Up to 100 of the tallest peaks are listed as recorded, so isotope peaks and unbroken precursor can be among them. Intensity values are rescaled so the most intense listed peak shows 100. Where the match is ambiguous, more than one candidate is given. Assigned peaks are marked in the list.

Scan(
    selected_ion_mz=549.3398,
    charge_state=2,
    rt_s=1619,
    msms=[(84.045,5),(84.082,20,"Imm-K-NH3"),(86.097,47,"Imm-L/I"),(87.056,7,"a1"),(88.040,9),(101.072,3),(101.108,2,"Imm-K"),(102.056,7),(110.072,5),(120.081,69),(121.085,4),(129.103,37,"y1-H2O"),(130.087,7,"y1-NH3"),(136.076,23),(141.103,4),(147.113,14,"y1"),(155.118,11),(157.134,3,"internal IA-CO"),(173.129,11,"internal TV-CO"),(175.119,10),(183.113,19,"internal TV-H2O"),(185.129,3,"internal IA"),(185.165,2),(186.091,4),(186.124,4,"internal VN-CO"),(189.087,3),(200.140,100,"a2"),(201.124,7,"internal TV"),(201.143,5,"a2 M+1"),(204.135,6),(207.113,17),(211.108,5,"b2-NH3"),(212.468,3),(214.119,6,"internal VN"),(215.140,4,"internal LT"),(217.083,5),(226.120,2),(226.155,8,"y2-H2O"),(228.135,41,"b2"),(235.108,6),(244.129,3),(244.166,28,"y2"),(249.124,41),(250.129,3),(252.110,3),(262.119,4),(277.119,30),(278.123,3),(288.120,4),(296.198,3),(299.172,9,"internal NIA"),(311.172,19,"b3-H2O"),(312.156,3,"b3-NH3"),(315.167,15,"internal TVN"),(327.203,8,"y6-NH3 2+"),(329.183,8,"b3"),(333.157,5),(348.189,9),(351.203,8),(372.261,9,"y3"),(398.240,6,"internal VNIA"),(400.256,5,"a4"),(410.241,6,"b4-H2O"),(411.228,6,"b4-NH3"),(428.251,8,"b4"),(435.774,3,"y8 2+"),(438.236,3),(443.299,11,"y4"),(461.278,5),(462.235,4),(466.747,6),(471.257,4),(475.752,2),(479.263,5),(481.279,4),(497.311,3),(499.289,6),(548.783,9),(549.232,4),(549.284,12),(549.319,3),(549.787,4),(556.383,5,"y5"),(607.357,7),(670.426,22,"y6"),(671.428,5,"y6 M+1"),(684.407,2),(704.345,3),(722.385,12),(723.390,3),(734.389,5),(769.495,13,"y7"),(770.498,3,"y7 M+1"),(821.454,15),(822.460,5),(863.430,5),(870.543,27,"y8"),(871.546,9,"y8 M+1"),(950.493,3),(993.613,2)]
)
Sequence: NLTVNIAKPK (99%)
Elemental formula: C49H88N14O14
Calculated mass: 1096.6604 Da
Intensity explained: 56%
Backbone bonds with an ion: 8 of 9
Observed mass: 1096.665 Da
Stretches of unproven order: N1-L2

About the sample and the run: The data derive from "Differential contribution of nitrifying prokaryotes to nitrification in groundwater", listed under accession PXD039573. Experimental condition: material: groundwater filter biomass (0.2 µm); setting: karstic carbonate rock aquifer groundwater; extract: phenol-chloroform protein extract, in-gel tryptic digest. Protein digestion was performed with trypsin. Acquisition details: instrument Q Exactive HF, fragmentation HCD.